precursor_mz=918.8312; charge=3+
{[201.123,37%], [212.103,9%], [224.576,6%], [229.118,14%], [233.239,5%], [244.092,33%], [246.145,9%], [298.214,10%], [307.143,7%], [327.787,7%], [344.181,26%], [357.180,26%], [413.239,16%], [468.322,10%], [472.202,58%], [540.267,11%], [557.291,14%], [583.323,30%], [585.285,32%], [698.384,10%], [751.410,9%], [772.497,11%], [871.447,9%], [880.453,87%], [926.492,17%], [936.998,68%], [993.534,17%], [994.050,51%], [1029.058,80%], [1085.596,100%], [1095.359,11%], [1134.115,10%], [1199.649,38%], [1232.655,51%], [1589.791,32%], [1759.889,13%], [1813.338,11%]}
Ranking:
- DLQDIIAILGLDELSEEDKKIVER, probability 90%
Modifications: none; Calculated monoisotopic mass: 2753.4699 Da; Backbone bonds with an ion: 11 of 23; Measured neutral mass: 2753.472 Da
Matched peaks: 201.123 = a2+ | 229.118 = b2+ | 244.092 = int QD | 298.214 = int IIA | 357.180 = b3+ | 413.239 = int DIIA | 472.202 = b4+ | 557.291 = a5+ | 585.285 = b5+ | 772.497 = y6+ | 871.447 = y15-H2O++ | 880.453 = y15++ | 936.998 = y16++ | 993.534 = y17++ | 1029.058 = y18++ | 1085.596 = y19++ | 1199.649 = y21++ | 1232.655 = y10+ | 1589.791 = y13+ | 1759.889 = y15+

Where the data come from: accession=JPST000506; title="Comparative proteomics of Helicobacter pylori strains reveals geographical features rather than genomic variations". Sample details: organism: Helicobacter pylori. Protease for the digest: trypsin.